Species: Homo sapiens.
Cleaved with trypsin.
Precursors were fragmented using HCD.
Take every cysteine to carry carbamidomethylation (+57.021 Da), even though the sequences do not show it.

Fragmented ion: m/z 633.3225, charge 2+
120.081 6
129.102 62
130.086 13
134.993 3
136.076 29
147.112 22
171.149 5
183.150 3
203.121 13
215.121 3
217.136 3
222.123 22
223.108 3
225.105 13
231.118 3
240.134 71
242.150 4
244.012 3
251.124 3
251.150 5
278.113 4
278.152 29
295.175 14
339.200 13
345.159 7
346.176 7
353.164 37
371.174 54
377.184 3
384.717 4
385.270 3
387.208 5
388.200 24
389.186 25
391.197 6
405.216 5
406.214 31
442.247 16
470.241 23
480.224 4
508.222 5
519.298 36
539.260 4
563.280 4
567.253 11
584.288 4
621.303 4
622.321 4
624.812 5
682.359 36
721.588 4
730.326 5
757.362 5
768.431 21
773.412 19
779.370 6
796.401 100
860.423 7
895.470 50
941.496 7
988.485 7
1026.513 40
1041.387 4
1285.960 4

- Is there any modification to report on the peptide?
  Modified: yes (cyclisation to pyroglutamate on the N-terminus).

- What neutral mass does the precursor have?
  The calculation (m/z − 1.00728) × 2 returns 1264.630 Da.

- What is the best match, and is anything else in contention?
  [-17.0265]-QKMVNYIQMK (confidence 0.99)

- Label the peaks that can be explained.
  796.401,y6
240.134,b2
129.102,y1-18
371.174,b3
895.470,y7
1026.513,y8
353.164,b3-18
682.359,y5
519.298,y4
406.214,y3
136.076,immonium Y
278.152,y2
389.186,y3-17
388.200,y3-18
470.241,b4
147.112,y1
222.123,b2-18
442.247,a4
203.121,internal MV-28
130.086,y1-17
567.253,b5-17
345.159,internal MVN
860.423,b7
988.485,b8
779.370,y6-17
391.197,internal NYI
624.812,prec-17^2
508.222,internal MVNY
405.216,internal YIQ
730.326,b6-17
584.288,b5
278.113,internal NY
242.150,internal IQ
377.184,internal VNY
231.118,internal MV
223.108,b2-17

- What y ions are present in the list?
  y1, y2, y3, y4, y5, y6, y7 and y8.

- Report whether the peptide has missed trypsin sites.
  Yes, 1: after K2.